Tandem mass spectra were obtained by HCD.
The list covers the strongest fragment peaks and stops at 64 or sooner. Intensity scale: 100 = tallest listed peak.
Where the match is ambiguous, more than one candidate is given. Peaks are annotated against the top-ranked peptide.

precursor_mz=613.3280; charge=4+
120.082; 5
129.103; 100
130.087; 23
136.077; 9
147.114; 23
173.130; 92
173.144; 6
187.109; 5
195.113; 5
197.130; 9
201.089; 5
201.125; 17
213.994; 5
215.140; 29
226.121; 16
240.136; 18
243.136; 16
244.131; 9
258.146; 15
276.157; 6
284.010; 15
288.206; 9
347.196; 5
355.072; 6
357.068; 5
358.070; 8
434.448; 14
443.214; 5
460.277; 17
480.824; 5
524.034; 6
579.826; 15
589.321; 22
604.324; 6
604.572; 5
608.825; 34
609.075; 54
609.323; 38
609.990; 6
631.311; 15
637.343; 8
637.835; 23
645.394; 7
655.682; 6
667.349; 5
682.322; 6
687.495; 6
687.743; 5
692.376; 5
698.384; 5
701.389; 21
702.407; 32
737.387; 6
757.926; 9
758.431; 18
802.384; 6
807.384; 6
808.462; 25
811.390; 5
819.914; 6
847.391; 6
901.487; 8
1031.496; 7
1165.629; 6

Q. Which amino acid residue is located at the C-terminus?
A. Lysine, symbol K.

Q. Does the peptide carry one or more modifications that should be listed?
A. No, none.

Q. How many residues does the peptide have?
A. Length: 21 residues.

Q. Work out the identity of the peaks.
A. y_1-H2O at 129.103, parent-NH3(4+) at 609.075, parent-NH3(4+) 13C at 609.323, parent-H2O(4+) at 608.825, y_6 at 702.407, a_2 at 215.140, y_1 at 147.114, y_1-NH3 at 130.087, y_5 at 589.321, y_12(2+) at 701.389, y_4 at 460.277, b_2 at 243.136, y_2-H2O at 258.146, b_5-H2O at 631.311, y_10(2+) at 579.826, imm(Y) at 136.077, internal DK at 244.131, y_13(2+) at 757.926, y_11(2+) at 637.343, y_16(2+) at 901.487, b_9-H2O at 1031.496, y_2 at 276.157, b_7-H2O at 847.391, y_17(3+) at 655.682, b_14-NH3(2+) at 802.384, y_18(3+) at 698.384, internal EA at 201.089, y_12-H2O(2+) at 692.376, internal ELAE at 443.214, y_3 at 347.196

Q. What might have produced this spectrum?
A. ELDKYSEALKDAQEKLELAEK
Confidence: confident
Runners-up: nothing close

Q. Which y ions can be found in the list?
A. y1, y2, y3, y4, y5, y6, y10, y11, y12, y13, y16, y17 and y18.

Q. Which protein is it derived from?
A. Tropomyosin alpha-3 chain (TPM3, P06753), residues 57 to 77 (other genes whose proteins hold it: 1).

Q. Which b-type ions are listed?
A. b2.